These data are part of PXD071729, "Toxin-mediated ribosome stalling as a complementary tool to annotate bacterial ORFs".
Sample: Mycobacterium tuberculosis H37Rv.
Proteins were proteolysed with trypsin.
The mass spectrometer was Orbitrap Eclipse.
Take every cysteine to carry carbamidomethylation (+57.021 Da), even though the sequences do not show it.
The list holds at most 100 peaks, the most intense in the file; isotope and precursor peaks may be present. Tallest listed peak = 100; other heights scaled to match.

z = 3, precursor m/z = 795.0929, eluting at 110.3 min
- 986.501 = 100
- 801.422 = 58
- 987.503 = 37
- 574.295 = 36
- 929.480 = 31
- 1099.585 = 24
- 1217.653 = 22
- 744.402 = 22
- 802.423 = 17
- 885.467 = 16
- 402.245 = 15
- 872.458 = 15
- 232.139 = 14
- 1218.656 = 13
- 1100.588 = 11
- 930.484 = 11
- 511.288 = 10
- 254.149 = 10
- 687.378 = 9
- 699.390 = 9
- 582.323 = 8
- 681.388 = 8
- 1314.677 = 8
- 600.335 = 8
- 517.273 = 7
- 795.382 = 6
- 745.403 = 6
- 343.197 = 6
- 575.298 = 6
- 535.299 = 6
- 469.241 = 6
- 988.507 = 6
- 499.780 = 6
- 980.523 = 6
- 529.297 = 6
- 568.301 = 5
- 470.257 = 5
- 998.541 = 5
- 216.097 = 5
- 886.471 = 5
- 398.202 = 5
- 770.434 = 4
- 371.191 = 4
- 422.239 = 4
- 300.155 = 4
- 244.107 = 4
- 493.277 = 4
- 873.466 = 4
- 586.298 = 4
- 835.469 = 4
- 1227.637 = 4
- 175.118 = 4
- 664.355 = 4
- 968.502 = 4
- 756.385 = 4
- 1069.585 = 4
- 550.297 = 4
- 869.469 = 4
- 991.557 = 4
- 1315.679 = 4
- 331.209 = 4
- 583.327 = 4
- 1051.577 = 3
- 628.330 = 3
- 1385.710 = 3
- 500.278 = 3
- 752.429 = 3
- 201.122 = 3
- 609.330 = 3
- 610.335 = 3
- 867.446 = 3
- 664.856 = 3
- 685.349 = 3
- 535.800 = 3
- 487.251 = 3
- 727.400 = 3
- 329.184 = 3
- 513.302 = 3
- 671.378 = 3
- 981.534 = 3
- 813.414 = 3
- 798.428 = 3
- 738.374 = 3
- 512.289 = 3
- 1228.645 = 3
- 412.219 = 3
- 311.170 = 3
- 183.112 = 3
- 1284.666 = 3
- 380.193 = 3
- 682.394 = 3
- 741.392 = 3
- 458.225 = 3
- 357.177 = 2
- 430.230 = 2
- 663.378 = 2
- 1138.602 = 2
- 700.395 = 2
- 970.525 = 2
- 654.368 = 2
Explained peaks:
| m/z | ion |
|---|---|
| 175.118 | y1 +R |
| 232.139 | y2 +G |
| 331.209 | y3 +V |
| 402.245 | y4 +A |
| 517.273 | y5 +D |
| 574.295 | y6 +G |
| 687.378 | y7 +L |
| 744.402 | y8 +G |
| 801.422 | y9 +G |
| 872.458 | y10 +A |
| 929.480 | y11 +G |
| 986.501 | y12 +G |
| 1099.585 | y13 +L |
| 550.297 | y13^2 |
| 1227.637 | y14 +Q |
| 1314.677 | y15 +S |
| 1385.710 | y16 +A |
| 201.122 | b2 +LS |
| 343.197 | b4 +AA |
| 430.230 | b5 +S |
| 529.297 | b6 +V |
| 600.335 | b7 +A |
| 770.434 | b9 +VA |
| 885.467 | b10 +D |
| 1069.585 | b12 +LA |
| 741.392 | y17-NH3^2 |
| 183.112 | b2-H2O |
| 254.149 | b3-H2O |
| 412.219 | b5-H2O |
| 511.288 | b6-H2O |
| 582.323 | b7-H2O |
| 681.388 | b8-H2O |
| 752.429 | b9-H2O |
| 1051.577 | b12-H2O |
| 1138.602 | b13-H2O |
| 216.097 | SQ internal |
| 300.155 | ADL internal |
| 311.170 | SQL-H2O internal |
| 329.184 | SQL internal |
| 357.177 | AVAD internal |
| 371.191 | ADLA internal |
| 512.289 | b6-H2O isotope |
| 575.298 | y6 isotope |
| 583.327 | b7-H2O isotope |
| 682.394 | b8-H2O isotope |
| 745.403 | y8 isotope |
| 802.423 | y9 isotope |
| 873.466 | y10 isotope |
| 886.471 | b10 isotope |
| 930.484 | y11 isotope |
| 987.503 | y12 isotope |
| 988.507 | y12 2nd isotope |
| 1100.588 | y13 isotope |
| 1228.645 | y14 isotope |
| 1315.679 | y15 isotope |
Assignment: LSAASVAVADLASQLGGAGGLGDAVGR (confidence 99%)
Mods: none
Theoretical neutral mass: 2382.2503 Da
Precursor mass error: +2.8 ppm
Explained intensity: 75%
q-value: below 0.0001
From protein: Heat-inducible transcription repressor HrcA (hrcA, P9WMK3)
Position in protein: 191-217
Organism: Mycobacterium tuberculosis
Precursor neutral mass: 2382.257 Da
Order taken from the database: L1-S2, V8-A9